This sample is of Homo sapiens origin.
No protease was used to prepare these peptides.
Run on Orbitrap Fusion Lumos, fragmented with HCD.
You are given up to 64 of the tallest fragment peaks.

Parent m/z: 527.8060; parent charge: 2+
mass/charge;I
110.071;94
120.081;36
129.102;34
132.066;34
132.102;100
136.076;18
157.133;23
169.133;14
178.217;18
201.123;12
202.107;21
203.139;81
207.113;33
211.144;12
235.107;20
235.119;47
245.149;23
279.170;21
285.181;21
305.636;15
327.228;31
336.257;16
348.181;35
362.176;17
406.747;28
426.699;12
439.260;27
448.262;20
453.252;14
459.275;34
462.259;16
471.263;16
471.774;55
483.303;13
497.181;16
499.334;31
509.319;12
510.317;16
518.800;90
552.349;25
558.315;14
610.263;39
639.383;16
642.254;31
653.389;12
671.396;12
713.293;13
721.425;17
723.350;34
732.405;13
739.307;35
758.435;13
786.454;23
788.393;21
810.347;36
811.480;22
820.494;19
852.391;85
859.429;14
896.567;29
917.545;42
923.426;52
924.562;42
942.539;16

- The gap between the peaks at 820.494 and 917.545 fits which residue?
  Observed difference: 97.051. Matching residue: proline (P). Residue mass: 97.053.

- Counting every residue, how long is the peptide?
  Residue count: 9.

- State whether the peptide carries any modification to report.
  No modifications to list.

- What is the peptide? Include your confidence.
  1) HPVNKISFI	98%

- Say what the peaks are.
  y1 132.10, y2 279.17, y6 721.43, y7 820.49, y8 917.55, y8^2 459.28, b2 235.12, b8^2 462.26, b5-H2O 558.32, b6-H2O 671.40, b7-H2O 758.44, b8-H2O^2 453.25, precursor-H2O^2 518.80, int(PVNKI) 552.35, int(PVNKIS) 639.38, immonium H 110.07, immonium F 120.08
Probably mixed in: IPHM(ox)DIEAL, 2+, precursor 527.77. Ions: y2 203.14, b2 211.14, b5 610.26, b6 723.35, b7 852.39, b8 923.43